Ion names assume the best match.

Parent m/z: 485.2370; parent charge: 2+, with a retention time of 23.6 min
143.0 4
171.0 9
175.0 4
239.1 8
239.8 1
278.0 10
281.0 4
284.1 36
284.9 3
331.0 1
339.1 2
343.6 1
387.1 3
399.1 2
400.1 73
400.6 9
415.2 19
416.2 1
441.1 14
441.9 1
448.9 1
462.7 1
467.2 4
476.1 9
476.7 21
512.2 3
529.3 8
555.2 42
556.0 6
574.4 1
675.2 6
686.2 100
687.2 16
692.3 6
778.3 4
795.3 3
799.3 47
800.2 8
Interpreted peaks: 175.0 (y1); 278.0 (y2); 441.1 (y3); 555.2 (y4); 686.2 (y5); 799.3 (y6); 400.1 (y6++); 171.0 (b2); 284.1 (b3); 415.2 (b4); 529.3 (b5); 692.3 (b6); 795.3 (b7); 512.2 (b5-NH3); 675.2 (b6-NH3); 778.3 (b7-NH3); 143.0 (a2); 387.1 (a4); 476.1 (p-H2O++); 416.2 (b4 isotope); 556.0 (y4 isotope); 687.2 (y5 isotope); 800.2 (y6 isotope)
Possible identities: {"GLIMNYCR": "99%"}
Theoretical neutral mass: 968.4572 Da
Mass error: +2.3 ppm
Explained intensity: 88%
Cleavages seen: 6 of 7
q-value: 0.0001
Protein match: Apolipoprotein(a) (LPA, P08519)
Termini: one end was not made by the enzyme
Residues the ladder does not order: G1-L2

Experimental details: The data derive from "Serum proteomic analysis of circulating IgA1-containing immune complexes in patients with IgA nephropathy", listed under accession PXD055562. Species of origin: Homo sapiens. Digestion of the proteins employed trypsin. The instrument in this experiment was LTQ Orbitrap Velos. Fragment m/z values are accurate only to about 0.5.